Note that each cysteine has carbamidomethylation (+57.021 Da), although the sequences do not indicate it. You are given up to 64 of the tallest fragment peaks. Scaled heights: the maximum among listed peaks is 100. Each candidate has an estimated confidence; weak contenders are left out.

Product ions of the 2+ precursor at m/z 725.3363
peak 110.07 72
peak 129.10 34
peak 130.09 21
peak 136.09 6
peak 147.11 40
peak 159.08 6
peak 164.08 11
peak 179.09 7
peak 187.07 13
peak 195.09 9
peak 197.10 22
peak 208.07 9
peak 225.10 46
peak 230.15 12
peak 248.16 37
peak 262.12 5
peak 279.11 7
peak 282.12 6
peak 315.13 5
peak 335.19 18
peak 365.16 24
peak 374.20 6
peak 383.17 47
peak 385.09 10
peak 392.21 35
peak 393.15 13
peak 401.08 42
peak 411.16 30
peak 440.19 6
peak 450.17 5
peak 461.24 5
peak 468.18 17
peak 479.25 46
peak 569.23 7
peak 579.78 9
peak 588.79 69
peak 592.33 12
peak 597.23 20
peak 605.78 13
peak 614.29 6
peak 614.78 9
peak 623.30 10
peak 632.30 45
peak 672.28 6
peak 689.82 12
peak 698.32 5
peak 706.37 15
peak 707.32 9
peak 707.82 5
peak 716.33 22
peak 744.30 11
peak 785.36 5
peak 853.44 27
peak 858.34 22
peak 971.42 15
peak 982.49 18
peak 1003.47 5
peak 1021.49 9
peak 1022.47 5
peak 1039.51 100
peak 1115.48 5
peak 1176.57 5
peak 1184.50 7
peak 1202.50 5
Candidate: ADSHGEFNLSGSTK, very strong
PTMs: none
Theoretical neutral mass: 1448.6532 Da
Intensity explained: 84%
Backbone bonds with an ion: 13 of 13
Protein: Transthyretin-like protein 2 (ttr-2, P34500)
Protein's organism: Caenorhabditis elegans
Measured neutral mass: 1448.658 Da
Assignments: {"y10": 1039.51, "imm(H)": 110.07, "y11^2": 588.79, "a4": 383.17, "SH internal": 225.10, "y5": 479.25, "y12^2": 632.30, "y1": 147.11, "y2": 248.16, "y4": 392.21, "y1-H2O": 129.10, "b4": 411.16, "y8": 853.44, "SH-CO internal": 197.10, "b8": 858.34, "precursor-H2O^2": 716.33, "y1-NH3": 130.09, "b6": 597.23, "y3": 335.19, "y9": 982.49, "b5": 468.18, "y7": 706.37, "b9": 971.42, "b2": 187.07, "b4-H2O": 393.15, "y6": 592.33, "y13^2": 689.82, "y2-H2O": 230.15, "b7": 744.30, "y12-H2O^2": 623.30, "y11-H2O^2": 579.78, "y10-H2O": 1021.49, "HG internal": 195.09, "a6": 569.23, "b12-H2O": 1184.50, "a5": 440.19, "y4-H2O": 374.20, "a2": 159.08, "y5-H2O": 461.24, "b5-H2O": 450.17, "y11": 1176.57, "b11": 1115.48, "y10-NH3": 1022.47, "FN internal": 262.12, "b12": 1202.50}

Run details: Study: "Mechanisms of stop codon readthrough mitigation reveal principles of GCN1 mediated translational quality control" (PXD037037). The study covers Caenorhabditis elegans and Homo sapiens. The peptides result from digestion with trypsin. Peptides were fragmented with HCD and the spectra were recorded on Q Exactive HF.